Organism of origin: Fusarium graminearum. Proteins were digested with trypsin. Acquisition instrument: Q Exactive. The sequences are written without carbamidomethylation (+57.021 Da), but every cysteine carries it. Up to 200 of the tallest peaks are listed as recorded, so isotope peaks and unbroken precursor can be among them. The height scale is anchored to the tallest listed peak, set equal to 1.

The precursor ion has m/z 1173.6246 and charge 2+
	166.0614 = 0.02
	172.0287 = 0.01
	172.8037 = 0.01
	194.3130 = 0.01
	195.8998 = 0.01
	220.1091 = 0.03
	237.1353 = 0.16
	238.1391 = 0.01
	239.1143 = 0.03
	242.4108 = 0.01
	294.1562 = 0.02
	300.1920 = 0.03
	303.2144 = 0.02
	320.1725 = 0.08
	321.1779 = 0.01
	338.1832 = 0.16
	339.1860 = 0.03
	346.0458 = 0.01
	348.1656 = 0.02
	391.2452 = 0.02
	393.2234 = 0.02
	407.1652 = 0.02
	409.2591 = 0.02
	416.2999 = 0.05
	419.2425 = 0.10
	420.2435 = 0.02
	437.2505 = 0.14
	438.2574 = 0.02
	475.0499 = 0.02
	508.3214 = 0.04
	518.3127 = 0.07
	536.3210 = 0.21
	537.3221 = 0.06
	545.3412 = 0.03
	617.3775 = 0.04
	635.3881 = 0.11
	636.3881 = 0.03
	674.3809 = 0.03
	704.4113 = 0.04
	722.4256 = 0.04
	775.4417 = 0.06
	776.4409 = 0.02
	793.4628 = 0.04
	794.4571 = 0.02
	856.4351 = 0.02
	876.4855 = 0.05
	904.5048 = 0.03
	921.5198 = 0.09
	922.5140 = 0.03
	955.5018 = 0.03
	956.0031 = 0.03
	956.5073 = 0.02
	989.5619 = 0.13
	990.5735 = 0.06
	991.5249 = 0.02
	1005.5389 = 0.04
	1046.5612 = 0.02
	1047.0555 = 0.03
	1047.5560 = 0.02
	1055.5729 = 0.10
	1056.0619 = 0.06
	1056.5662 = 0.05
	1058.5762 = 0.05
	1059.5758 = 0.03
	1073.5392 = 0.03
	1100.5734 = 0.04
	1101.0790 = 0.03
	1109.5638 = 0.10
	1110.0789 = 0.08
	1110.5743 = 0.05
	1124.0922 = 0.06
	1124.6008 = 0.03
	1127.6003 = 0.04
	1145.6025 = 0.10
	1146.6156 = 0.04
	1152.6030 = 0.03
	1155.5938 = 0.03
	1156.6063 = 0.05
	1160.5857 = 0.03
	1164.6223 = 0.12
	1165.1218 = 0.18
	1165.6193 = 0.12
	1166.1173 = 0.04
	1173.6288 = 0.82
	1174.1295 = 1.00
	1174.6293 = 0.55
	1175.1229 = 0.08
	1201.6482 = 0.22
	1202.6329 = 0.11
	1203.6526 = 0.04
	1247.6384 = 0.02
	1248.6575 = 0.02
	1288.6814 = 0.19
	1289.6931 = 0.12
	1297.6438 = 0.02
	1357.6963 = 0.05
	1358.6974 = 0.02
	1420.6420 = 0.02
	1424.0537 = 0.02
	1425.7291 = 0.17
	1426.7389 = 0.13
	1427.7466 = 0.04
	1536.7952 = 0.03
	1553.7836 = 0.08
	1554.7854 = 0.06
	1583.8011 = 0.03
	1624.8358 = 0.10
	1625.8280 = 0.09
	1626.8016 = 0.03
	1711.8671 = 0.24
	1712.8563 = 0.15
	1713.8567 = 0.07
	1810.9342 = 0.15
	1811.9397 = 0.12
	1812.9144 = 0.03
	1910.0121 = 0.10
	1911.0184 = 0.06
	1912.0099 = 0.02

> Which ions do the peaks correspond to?
y2 303.2144 | y3 416.2999 | y4 545.3412 | y5 674.3809 | y6 775.4417 | y7 876.4855 | y8 989.5619 | y10 1201.6482 | y11 1288.6814 | y12 1425.7291 | y13 1553.7836 | y14 1624.8358 | y15 1711.8671 | y15^2 856.4351 | y16 1810.9342 | y17 1910.0121 | y17^2 955.5018 | y19^2 1055.5729 | y20^2 1124.0922 | b2 237.1353 | b3 338.1832 | b4 437.2505 | b5 536.3210 | b6 635.3881 | b7 722.4256 | b8 793.4628 | b9 921.5198 | b10 1058.5762 | b11 1145.6025 | b13 1357.6963 | b20^2 1100.5734 | y19-H2O^2 1046.5612 | y19-NH3^2 1047.0555 | b3-H2O 320.1725 | b4-H2O 419.2425 | b5-H2O 518.3127 | b6-H2O 617.3775 | b7-H2O 704.4113 | b11-H2O 1127.6003 | a4 409.2591 | parent-H2O^2 1164.6223 | parent^2 1173.6288 | internal HT 239.1143 | internal TVV 300.1920 | b2 M+1 238.1391 | b3-H2O M+1 321.1779 | b3 M+1 339.1860 | b4-H2O M+1 420.2435 | b4 M+1 438.2574 | b5 M+1 537.3221 | b6 M+1 636.3881 | y6 M+1 776.4409 | y17^2 M+1 956.0031 | y17^2 M+2 956.5073 | y8 M+1 990.5735 | y19-NH3^2 M+1 1047.5560 | b10 M+1 1059.5758 | b20^2 M+1 1101.0790 | y20^2 M+1 1124.6008 | b11 M+1 1146.6156 | parent-H2O^2 M+1 1165.1218 | parent-H2O^2 M+2 1165.6193 | parent-H2O^2 M+3 1166.1173 | parent^2 M+1 1174.1295 | parent^2 M+2 1174.6293 | parent^2 M+3 1175.1229 | y11 M+1 1289.6931 | b13 M+1 1358.6974 | y12 M+1 1426.7389 | y12 M+2 1427.7466 | y13 M+1 1554.7854 | y14 M+1 1625.8280 | y15 M+1 1712.8563 | y15 M+2 1713.8567 | y16 M+1 1811.9397 | y17 M+1 1911.0184 | y17 M+2 1912.0099

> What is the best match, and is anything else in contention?
1) VHTVVVSAQHSPDITTEELRK (confident)

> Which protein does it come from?
S-adenosylmethionine synthase (FUG_LOCUS431796, A0A4U9FA55, Gibberella zeae), residues 176 to 196.